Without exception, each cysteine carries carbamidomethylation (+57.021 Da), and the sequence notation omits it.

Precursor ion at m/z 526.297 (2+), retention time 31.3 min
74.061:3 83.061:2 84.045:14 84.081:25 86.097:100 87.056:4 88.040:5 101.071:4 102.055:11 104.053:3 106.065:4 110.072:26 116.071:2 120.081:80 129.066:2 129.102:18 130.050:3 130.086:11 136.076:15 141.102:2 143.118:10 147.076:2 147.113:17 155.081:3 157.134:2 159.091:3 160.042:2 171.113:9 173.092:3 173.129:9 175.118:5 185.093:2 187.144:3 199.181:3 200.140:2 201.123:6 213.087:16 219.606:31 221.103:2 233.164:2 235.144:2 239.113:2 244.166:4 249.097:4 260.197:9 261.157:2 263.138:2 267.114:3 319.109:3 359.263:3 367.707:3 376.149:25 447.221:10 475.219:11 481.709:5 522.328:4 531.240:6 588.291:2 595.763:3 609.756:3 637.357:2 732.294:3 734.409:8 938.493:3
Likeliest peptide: IGFPDYVIK (99%)
Calculated mass: 1050.5750 Da; Intensity explained: 64%; Bond coverage: 8 of 8; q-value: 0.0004; From protein: RNA helicase (PF3D7_1445900, Q8IL13); Position in protein: 118-126; Measured neutral mass: 1050.579 Da
Marked peaks:
y1	147.113
y2	260.197
y3	359.263
y4	522.328
y5	637.357
y6	734.409
y6^2+	367.707
y8	938.493
b2	171.113
y1-H2O	129.102
y1-NH3	130.086
a2	143.118
internal-PD-CO	185.093
internal-PD	213.087
internal-YV-CO	235.144
internal-YV	263.138
internal-PDY	376.149
internal-PDYV	475.219
imm. K-NH3	84.081
imm. L/I	86.097
imm. D	88.040
imm. F	120.081
imm. Y	136.076

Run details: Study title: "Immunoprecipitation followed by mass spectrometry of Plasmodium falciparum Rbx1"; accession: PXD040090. The material is from Plasmodium falciparum 3D7. The sample: genotype: episomal PfRbx1-myc expression; treatment: Myc-Trap immunoprecipitation; extract: anti-Myc immunoprecipitate eluate. Digested with trypsin. The spectra come from Q Exactive HF, and fragmentation was by HCD.